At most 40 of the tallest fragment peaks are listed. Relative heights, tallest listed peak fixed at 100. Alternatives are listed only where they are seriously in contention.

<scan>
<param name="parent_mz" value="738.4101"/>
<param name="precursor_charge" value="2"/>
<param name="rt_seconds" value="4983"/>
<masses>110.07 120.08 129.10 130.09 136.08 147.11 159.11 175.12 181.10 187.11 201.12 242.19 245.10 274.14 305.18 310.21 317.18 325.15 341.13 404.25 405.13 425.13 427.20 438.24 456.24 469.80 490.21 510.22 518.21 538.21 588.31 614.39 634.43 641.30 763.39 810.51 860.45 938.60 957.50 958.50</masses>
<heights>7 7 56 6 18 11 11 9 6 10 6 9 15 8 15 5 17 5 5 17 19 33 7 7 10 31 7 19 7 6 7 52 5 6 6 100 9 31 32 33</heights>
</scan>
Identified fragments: 147.11 [y1 +K], 305.18 [y3 +GT], 404.25 [y4 +V], 614.39 [y6 +PI], 810.51 [y8 +PV], 938.60 [y9 +K], 469.80 [y9(2+)], 187.11 [b2 +SV], 274.14 [b3 +S], 425.13 [b4 +C[Trioxidation]], 538.21 [b5 +L], 129.10 [y1-H2O], 130.09 [y1-NH3], 159.11 [a2], 510.22 [a5], 242.19 [int LK], 310.21 [int VPI]
Sequence: SVSC[Trioxidation]LKPVPIVGTK
Probability correct: 90%
Modified residues: trioxidation on C4; Elemental formula: C64H114N16O21S; Calculated monoisotopic mass: 1474.8065 Da; Precursor error: -0.6 ppm; Share of listed intensity explained: 63%; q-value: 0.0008; Protein: Saccharopine dehydrogenase-like oxidoreductase (Sccpdh, Q8R127); Taxon: Mus musculus

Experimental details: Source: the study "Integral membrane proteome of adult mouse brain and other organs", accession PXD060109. Organism: Mus musculus. Conditions of this sample: genotype: wild type; material: bladder; extract: integral membrane fraction (carbonate-extracted); time: adult. For digestion, trypsin was used.